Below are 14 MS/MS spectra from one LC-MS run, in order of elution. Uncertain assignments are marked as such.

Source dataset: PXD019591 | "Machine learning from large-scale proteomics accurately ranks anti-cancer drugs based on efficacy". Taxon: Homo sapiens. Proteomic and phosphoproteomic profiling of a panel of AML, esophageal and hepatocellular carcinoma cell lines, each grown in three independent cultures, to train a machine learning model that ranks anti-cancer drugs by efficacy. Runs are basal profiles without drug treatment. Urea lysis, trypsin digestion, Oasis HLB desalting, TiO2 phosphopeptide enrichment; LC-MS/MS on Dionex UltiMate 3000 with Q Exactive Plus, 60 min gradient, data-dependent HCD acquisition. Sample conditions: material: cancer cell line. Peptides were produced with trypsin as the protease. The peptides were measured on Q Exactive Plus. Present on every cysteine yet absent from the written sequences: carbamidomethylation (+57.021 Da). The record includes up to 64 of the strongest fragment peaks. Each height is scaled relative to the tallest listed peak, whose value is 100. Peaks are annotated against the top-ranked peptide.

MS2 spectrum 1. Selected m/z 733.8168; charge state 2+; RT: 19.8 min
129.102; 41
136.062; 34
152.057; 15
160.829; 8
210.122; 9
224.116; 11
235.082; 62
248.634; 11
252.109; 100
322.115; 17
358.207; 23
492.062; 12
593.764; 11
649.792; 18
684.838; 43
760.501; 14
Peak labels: y3 +PNK = 358.207; b2 +NH = 252.109; y1-H2O = 129.102; b2-NH3 = 235.082; b3-NH3 = 322.115; a2 = 224.116; prec-H3PO4^2+ = 684.838
Best candidate: NHSSGTVSATS(ph)PNK - speculative, 25%; else NHSSGTVS(ph)ATSPNK - speculative, 10%; else NHSS(ph)GTVSATSPNK - speculative, 10%; else NHS(ph)SGTVSATSPNK - speculative, 5%
The fragments leave the site open.

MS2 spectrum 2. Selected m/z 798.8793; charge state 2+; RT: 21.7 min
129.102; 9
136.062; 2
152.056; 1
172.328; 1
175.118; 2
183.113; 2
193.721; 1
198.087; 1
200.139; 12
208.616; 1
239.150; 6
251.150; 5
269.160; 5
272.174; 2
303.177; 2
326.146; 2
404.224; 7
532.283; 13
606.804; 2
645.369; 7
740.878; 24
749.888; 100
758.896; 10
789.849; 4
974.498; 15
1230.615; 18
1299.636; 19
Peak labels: y1 +R = 175.118; y2 +Q = 303.177; y3 +T = 404.224; y4 +Q = 532.283; y5 +I = 645.369; y8 +SNQ = 974.498; y10 +QQ = 1230.615; b2 +KA = 200.139; y10-H2O^2+ = 606.804; y11-H3PO4 = 1299.636; b2-NH3 = 183.113; b3-H3PO4 = 269.160; prec-H3PO4^2+ = 749.888
Best candidate: KAS(ph)QQSNQIQTQR - firm, 98%
Modified residues: phosphorylation on S3
Protein match: CTD small phosphatase-like protein 2 (CTDSPL2, Q05D32)
Organism: Homo sapiens
Order taken from the database: K1-A2, S6-Q8

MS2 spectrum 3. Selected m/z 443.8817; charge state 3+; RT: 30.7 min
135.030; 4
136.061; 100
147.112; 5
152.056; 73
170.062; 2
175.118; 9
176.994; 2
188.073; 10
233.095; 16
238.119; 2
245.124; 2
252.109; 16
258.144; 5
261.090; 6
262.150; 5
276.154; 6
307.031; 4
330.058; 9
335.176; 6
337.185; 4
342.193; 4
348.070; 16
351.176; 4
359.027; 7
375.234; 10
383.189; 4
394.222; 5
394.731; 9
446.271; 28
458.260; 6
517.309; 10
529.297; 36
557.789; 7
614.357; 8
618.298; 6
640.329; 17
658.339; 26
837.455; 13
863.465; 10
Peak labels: y1 +R = 175.118; y2 +S = 262.150; y3 +L = 375.234; y4 +A = 446.271; y5 +A = 517.309; y6 +P = 614.357; b4 = 351.176; y2-NH3 = 245.124; y7-H3PO4^2+ = 342.193; b7-H3PO4 = 618.298
Best candidate: VGGHPTS(ph)PAALSR - good, 95%
Modified residues: phosphorylation on S7
Protein match: Dapper homolog 3 (DACT3, Q96B18)
Organism: Homo sapiens
Order taken from the database: V1-H4, P5-S7

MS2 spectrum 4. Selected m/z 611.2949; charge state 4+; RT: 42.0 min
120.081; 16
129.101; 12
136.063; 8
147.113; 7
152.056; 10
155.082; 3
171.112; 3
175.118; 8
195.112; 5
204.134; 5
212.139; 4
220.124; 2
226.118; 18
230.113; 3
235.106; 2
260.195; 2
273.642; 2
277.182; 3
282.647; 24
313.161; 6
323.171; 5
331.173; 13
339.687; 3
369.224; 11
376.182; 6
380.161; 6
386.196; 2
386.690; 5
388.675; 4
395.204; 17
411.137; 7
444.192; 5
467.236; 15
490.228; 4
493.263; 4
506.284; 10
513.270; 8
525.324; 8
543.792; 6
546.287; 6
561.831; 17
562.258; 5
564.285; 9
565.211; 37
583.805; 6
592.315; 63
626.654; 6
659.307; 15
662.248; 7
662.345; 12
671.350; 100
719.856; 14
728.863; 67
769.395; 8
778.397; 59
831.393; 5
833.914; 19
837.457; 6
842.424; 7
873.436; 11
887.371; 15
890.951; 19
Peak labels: y1 +R = 175.118; y3 +PP = 369.224; y4 +R = 525.324; y8^2+ = 493.263; y9^2+ +T = 543.792; y10^2+ +P = 592.315; y12^2+ +GT = 671.350; y13^2+ +D = 728.863; y14^2+ +V = 778.397; y15^2+ +Q = 842.424; y16^2+ +P = 890.951; y17^3+ +P = 626.654; b3 +SRS(ph) = 411.137; b5 +PG = 565.211; b7^2+ +PP = 380.161; b8 +Q = 887.371; b8^2+ = 444.192; y7-NH3 = 837.457; y10-NH3^2+ = 583.805; y12-H2O^2+ = 662.345; y13-H2O^2+ = 719.856; y14-H2O^2+ = 769.395; y15-NH3^2+ = 833.914; b3-H3PO4 = 313.161; b5-H3PO4 = 467.236; b6-H3PO4 = 564.285; b6-H3PO4^2+ = 282.647; b7-H3PO4^2+ = 331.173; b8-H3PO4^2+ = 395.204; internal PG = 155.082; internal PP = 195.112; internal PQ = 226.118; internal PPQ = 323.171; internal PTMSLE = 659.307
Best candidate: SRS(ph)PGPPQVDGTPTMSLERPPR - fair, 75%; else S(ph)RSPGPPQVDGTPTMSLERPPR - speculative, 25%
The fragments leave the site open.
Protein match: Phosphoinositide 3-kinase adapter protein 1 (PIK3AP1, Q6ZUJ8)
Organism: Homo sapiens

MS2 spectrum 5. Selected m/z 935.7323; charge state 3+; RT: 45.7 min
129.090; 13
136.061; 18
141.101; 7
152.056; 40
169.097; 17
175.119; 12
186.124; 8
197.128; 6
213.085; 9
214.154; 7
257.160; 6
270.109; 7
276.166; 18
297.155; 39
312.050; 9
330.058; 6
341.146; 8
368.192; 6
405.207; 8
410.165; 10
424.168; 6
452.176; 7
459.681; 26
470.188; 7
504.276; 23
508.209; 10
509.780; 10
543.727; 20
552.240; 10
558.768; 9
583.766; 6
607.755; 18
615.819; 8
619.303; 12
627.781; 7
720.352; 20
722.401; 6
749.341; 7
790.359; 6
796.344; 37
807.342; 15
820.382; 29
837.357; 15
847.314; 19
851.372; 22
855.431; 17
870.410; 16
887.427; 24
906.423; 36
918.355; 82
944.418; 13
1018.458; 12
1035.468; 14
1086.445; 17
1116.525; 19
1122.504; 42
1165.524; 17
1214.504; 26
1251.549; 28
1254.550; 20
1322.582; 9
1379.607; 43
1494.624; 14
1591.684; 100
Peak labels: y1 +R = 175.119; y2 +T = 276.166; y3 +E = 405.207; y4 +V = 504.276; y5 +D = 619.303; y6 +T = 720.352; y7 +W = 906.423; y8 +E = 1035.468; y9 +S = 1122.504; y10 +E = 1251.549; y11 +A = 1322.582; y12 +G = 1379.607; y13 +D = 1494.624; y14 +P = 1591.684; y14^2+ = 796.344; y17^2+ +PAQ = 944.418; b6 = 847.314; b6^2+ = 424.168; b7 +A = 918.355; b7^2+ = 459.681; b8^2+ +P = 508.209; b9 +A = 1086.445; b9^2+ = 543.727; b10 +Q = 1214.504; b10^2+ = 607.755; y15-H2O^2+ = 851.372; b6-H3PO4 = 749.341; b7-H3PO4 = 820.382; b10-H3PO4 = 1116.525; b10-H3PO4^2+ = 558.768; internal AP-CO = 141.101; internal AP = 169.097; internal PD = 213.085; internal PDG = 270.109; internal PAQ = 297.155; internal QPD = 341.146; internal APAQ = 368.192; internal PDGAE = 470.188
Best candidate: RRS(ph)S(ph)TVAPAQPDGAESEWTDVETR - tentative, 55%; else RRSS(ph)T(ph)VAPAQPDGAESEWTDVETR - speculative, 20%; else RRS(ph)ST(ph)VAPAQPDGAESEWTDVETR - speculative, 20%
The fragments leave the site open.
Protein match: Kinesin-like protein KIF23 (KIF23, Q02241)
Organism: Homo sapiens

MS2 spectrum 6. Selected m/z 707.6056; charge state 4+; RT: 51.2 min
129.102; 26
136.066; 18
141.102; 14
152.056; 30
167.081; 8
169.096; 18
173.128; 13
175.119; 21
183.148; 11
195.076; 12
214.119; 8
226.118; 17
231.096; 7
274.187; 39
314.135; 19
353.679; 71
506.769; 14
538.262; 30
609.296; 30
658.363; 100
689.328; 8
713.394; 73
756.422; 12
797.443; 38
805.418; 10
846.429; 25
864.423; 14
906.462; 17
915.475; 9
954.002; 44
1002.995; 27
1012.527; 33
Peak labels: y1 +R = 175.119; y4 +FSE = 538.262; y5 +A = 609.296; y6^2+ +P = 353.679; y7 +V = 805.418; y8 +T = 906.462; b7 = 756.422; b15^2+ = 846.429; y6-NH3 = 689.328; b13-H3PO4^2+ = 713.394; b15-H3PO4^2+ = 797.443; b18-H2O^2+ = 1002.995; internal PA-CO = 141.102; internal PA = 169.096; internal VN = 214.119; internal TE = 231.096
Best candidate: KVNVTVDYIRPAS(ph)PATETVPAFSER - good, 85%
Modified residues: phosphorylation on S13
Protein match: Staphylococcal nuclease domain-containing protein 1 (SND1, Q7KZF4)
Organism: Homo sapiens
Order taken from the database: K1-D7, Y8-A15, T16-E17, F22-E24

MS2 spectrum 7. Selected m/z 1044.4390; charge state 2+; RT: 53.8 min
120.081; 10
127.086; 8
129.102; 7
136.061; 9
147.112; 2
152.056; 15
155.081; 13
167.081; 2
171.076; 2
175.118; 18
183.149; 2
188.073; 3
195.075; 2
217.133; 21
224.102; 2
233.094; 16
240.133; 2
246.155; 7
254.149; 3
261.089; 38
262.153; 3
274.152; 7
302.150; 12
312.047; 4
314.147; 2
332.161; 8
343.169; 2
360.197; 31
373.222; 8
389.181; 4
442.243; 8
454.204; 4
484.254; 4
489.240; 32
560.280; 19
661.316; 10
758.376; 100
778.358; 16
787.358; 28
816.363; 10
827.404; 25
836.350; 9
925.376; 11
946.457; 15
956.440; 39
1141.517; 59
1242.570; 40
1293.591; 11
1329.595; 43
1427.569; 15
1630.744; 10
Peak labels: y1 +R = 175.118; y2 +A = 246.155; y3 +N = 360.197; y4 +E = 489.240; y5 +A = 560.280; y7 +PT = 758.376; y8 +S(ph) = 925.376; y15^2+ = 836.350; b2 +ME = 261.089; y3-NH3 = 343.169; y8-H3PO4 = 827.404; y9-H3PO4 = 956.440; y11-H3PO4 = 1141.517; y12-H3PO4 = 1242.570; y15-H3PO4^2+ = 787.358; y16-H3PO4 = 1630.744; a2 = 233.094; a3 = 332.161; internal GP-CO = 127.086; internal GP = 155.081; internal VGP = 254.149; internal GPF = 302.150; internal GPFS = 389.181; F immonium = 120.081
Best candidate: MEVGPFSTGQES(ph)PTAENAR - firm, 99%
Modified residues: phosphorylation on S12
Protein match: Ribosomal biogenesis protein LAS1L (LAS1L, Q9Y4W2)
Organism: Homo sapiens
Order taken from the database: M1-E2, V3-G4, P5-E11, P13-T14

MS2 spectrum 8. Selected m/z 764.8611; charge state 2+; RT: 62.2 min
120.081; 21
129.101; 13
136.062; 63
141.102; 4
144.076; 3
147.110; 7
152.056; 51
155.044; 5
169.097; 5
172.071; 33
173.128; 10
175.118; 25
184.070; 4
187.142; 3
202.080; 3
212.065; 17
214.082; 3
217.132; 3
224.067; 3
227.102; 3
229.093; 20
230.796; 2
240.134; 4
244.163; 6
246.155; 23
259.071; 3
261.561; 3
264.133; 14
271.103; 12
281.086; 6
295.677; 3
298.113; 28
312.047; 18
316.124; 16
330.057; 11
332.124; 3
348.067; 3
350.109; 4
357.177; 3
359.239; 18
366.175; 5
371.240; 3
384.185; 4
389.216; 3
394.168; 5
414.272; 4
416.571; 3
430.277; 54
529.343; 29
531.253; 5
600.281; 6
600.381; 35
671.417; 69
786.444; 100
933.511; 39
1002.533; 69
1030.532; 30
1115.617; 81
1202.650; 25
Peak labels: y1 +R = 175.118; y2 +A = 246.155; y3 +L = 359.239; y4 +A = 430.277; y5 +V = 529.343; y6 +A = 600.381; y7 +A = 671.417; y8 +D = 786.444; y9 +F = 933.511; b2 +NG = 172.071; b3 +G = 229.093; b4 +S = 316.124; y10-H3PO4 = 1002.533; y11-H3PO4 = 1115.617; y12-H3PO4 = 1202.650; b2-NH3 = 155.044; b3-NH3 = 212.065; b4-H2O = 298.113; a2 = 144.076; internal GGS-H2O = 184.070; internal GGS = 202.080; internal LS(ph) = 281.086; internal DAAV = 357.177; F immonium = 120.081
Best candidate: NGGSLS(ph)FDAAVALAR - firm, 99%
Modified residues: phosphorylation on S6
Protein match: Rho GTPase-activating protein 30 (ARHGAP30, Q7Z6I6)
Organism: Homo sapiens
Order taken from the database: N1-G2, L5-S6

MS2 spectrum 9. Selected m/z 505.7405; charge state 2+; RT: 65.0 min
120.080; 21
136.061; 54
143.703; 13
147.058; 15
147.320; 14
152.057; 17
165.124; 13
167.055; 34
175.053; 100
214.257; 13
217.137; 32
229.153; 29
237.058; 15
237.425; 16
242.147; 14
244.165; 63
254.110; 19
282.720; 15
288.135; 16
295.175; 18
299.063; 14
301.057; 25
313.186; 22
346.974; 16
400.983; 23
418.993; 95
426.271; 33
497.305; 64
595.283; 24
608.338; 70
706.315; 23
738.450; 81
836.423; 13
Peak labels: y2 +PK = 244.165
Best candidate: VT(ph)KPCTPK - speculative, 35%; else VTKPCT(ph)PK - speculative, 20%
The fragments leave the site open.

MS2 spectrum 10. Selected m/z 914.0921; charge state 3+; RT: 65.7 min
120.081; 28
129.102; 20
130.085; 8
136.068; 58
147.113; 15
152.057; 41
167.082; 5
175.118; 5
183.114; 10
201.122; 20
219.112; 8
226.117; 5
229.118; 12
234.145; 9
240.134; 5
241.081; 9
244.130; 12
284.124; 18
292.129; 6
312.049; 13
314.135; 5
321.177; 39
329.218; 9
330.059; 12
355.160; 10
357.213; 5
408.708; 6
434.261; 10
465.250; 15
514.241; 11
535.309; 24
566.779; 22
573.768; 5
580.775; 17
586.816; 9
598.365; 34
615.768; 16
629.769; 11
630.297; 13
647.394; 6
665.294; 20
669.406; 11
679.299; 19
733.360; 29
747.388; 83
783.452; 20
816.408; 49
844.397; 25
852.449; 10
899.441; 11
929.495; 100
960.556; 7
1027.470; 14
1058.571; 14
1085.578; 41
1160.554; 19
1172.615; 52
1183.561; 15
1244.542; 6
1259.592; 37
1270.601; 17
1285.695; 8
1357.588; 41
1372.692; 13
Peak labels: y1 +K = 147.113; y2 +S = 234.145; y3 +S = 321.177; y4 +I = 434.261; y5 +T = 535.309; y7 +PD = 747.388; y9 +LS(ph) = 1027.470; y9^2+ = 514.241; y11 +GV = 1183.561; y12 +S = 1270.601; b2 +ID = 229.118; b6 = 733.360; b11^2+ = 629.769; b12 +V = 1357.588; b12^2+ = 679.299; y1-H2O = 129.102; y1-NH3 = 130.085; y8-H3PO4 = 816.408; y8-H3PO4^2+ = 408.708; y9-H3PO4 = 929.495; y9-H3PO4^2+ = 465.250; y11-H3PO4 = 1085.578; y12-H3PO4 = 1172.615; y12-H3PO4^2+ = 586.816; y13-H3PO4 = 1285.695; b8-H3PO4 = 899.441; b11-H3PO4 = 1160.554; b11-H3PO4^2+ = 580.775; b13-H3PO4 = 1372.692; a2 = 201.122; internal SGV-H2O = 226.117; internal SGV = 244.130; internal YQ = 292.129; internal PDT = 314.135; internal VISG = 357.213; F immonium = 120.081
Best candidate: IDYQGRPS(ph)GGFVISGVLS(ph)PDTISSK - firm, 99%
Modified residues: phosphorylation on S8 and phosphorylation on S18
Protein match: Centromere protein C (CENPC, Q03188)
Organism: Homo sapiens
Order taken from the database: I1-D2, Y3-R6, P7-F11, G15-V16, L17-S18, P19-D20

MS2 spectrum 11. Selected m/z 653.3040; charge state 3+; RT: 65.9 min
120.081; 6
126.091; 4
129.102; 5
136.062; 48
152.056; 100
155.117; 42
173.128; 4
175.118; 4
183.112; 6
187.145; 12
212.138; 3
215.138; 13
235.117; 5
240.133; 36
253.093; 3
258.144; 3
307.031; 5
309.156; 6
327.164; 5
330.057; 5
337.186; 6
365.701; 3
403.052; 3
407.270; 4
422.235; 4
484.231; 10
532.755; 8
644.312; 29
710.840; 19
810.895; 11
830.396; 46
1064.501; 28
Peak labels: y1 +R = 175.118; y5 = 644.312; y6 +W = 830.396; y7^2+ +H = 484.231; y8 +P = 1064.501; y8^2+ = 532.755; y11^2+ +LEN = 710.840; y13^2+ +SL = 810.895; b2-H3PO4 = 183.112; b3-H3PO4 = 240.133; b4-H3PO4 = 327.164; a2 = 253.093; internal PH = 235.117; internal IGS = 258.144
Best candidate: S(ph)IGSLLENPHWGPWER - firm, 98%
Modified residues: phosphorylation on S1
Protein match: Transcription factor 20 (TCF20, Q9UGU0)
Organism: Homo sapiens
Order taken from the database: S1-G3, S4-L5, L6-N8, G12-E15

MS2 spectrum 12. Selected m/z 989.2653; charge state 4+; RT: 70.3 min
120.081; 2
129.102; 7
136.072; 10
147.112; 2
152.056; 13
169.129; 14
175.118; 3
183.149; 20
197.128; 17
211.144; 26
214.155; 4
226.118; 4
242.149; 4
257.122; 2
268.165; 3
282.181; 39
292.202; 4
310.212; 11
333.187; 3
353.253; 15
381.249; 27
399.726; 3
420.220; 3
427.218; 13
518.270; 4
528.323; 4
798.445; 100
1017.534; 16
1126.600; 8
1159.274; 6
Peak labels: y1 +R = 175.118; y3 +GT = 333.187; y4 +S = 420.220; y8 = 798.445; y8^2+ = 399.726; b2 +VP = 197.128; b3 +L = 310.212; b4 +A = 381.249; b3-H2O = 292.202; a4 = 353.253; internal PL-CO = 183.149; internal PL = 211.144; internal QL-CO = 214.155; internal PQ = 226.118; internal QL = 242.149; internal QQ = 257.122; internal PLA = 282.181; internal PITD = 427.218
Best candidate: VPLAPITDPQQLQLS(ph)PLKGLSLVDKENT(ph)PPALSGTR - speculative, 30%; else VPLAPITDPQQLQLS(ph)PLKGLS(ph)LVDKENTPPALSGTR - speculative, 10%; else VPLAPIT(ph)DPQQLQLS(ph)PLKGLSLVDKENTPPALSGTR - speculative, 5%; else VPLAPITDPQQLQLSPLKGLS(ph)LVDKENT(ph)PPALSGTR - speculative, 5%
The fragments leave the site open.

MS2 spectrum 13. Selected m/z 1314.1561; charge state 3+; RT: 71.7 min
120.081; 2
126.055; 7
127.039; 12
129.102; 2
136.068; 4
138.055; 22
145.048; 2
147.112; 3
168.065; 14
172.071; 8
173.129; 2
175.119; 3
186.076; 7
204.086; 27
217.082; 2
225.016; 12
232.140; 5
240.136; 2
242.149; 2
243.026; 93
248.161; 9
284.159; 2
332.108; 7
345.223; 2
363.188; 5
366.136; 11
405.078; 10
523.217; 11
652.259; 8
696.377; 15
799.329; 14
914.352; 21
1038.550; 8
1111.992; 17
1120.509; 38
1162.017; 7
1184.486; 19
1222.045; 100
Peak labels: y1 +K = 147.112; y2 +T = 248.161; y3 +D = 363.188; y4 +C = 523.217; y5 +E = 652.259; y6 +F = 799.329; y7 +D = 914.352; y10 +GNV = 1184.486; y1-H2O = 129.102; F immonium = 120.081
Best candidate: FGDCGGSDDEEESTVISVSEDMNS(ph)EGNVDFECDTK - speculative, 15%; else FGDCGGSDDEEESTVISVS(ph)EDMNSEGNVDFECDTK - speculative, 10%; else FGDCGGS(ph)DDEEESTVISVSEDMNSEGNVDFECDTK - speculative, 10%; else FGDCGGSDDEEESTVIS(ph)VSEDMNSEGNVDFECDTK - speculative, 10%
The fragments leave the site open.

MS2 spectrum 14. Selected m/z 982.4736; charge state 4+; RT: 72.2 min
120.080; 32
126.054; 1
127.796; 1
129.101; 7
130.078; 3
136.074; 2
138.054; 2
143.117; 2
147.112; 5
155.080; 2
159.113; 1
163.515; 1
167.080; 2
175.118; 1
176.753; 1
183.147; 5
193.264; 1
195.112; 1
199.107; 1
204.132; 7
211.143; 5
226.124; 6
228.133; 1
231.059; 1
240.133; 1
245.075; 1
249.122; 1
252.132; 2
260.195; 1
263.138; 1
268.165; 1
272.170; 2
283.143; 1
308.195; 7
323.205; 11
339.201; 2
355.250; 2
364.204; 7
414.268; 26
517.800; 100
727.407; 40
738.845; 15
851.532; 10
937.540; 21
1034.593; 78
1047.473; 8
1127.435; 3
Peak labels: nothing assigned
Best candidate: no peptide assigned